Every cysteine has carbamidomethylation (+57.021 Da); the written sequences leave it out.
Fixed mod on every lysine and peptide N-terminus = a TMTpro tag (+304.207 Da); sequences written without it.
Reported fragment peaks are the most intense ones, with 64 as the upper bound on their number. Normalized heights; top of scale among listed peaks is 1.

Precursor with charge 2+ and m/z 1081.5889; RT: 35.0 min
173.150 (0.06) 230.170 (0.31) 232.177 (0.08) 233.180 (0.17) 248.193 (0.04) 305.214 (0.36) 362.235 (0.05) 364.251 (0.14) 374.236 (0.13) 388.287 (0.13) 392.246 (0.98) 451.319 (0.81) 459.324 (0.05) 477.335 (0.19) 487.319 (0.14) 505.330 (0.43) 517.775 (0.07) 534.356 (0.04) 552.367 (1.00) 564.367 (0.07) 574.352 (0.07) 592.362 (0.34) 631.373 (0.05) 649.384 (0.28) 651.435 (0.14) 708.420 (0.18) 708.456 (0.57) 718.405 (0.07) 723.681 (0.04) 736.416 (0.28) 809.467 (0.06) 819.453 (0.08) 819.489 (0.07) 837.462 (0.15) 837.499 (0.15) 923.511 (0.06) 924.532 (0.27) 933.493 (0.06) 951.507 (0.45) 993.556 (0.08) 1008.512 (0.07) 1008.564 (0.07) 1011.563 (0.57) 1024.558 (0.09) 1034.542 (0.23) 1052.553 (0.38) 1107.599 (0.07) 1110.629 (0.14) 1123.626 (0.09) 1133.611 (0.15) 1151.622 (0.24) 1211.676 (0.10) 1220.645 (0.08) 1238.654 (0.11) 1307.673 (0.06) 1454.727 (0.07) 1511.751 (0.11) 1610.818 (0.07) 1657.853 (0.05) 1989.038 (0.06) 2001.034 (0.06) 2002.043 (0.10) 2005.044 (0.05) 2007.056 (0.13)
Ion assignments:
451.319 → y1
552.367 → y2
651.435 → y3
708.456 → y4
837.499 → y5
924.532 → y6
1011.563 → y7
1110.629 → y8
1211.676 → y9
1657.853 → y14
392.246 → b1
505.330 → b2
592.362 → b3
649.384 → b4
736.416 → b5
837.462 → b6
951.507 → b7
1052.553 → b8
1151.622 → b9
1238.654 → b10
1454.727 → b12
1511.751 → b13
1610.818 → b14
534.356 → y2-H2O
819.489 → y5-H2O
993.556 → y7-H2O
487.319 → b2-H2O
574.352 → b3-H2O
631.373 → b4-H2O
718.405 → b5-H2O
819.453 → b6-H2O
933.493 → b7-H2O
1034.542 → b8-H2O
1133.611 → b9-H2O
1220.645 → b10-H2O
1307.673 → b11-H2O
364.251 → a1
477.335 → a2
564.367 → a3
708.420 → a5
809.467 → a6
923.511 → a7
1024.558 → a8
1123.626 → a9
305.214 → intact tag
Ranking:
#1 SLSGSTNTVSSEGVTK: secure, 99%
Elemental formula: C78[13C]14H158N20[15N]4O34
Monoisotopic mass: 2161.1723 Da
Mass error: -4.2 ppm
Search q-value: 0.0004
Protein match: Syntaxin binding protein 5L (Stxbp5l, D3ZU84)
Location: 588-603
Protein's organism: Rattus norvegicus
Order taken from the database: none

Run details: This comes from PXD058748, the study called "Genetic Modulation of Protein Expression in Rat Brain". Taxon: Rattus norvegicus. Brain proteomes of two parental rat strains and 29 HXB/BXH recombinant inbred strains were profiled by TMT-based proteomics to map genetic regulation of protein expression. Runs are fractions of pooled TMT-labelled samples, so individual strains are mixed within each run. The protease used was trypsin. Instrument used: Orbitrap Fusion. Fragmentation used: HCD.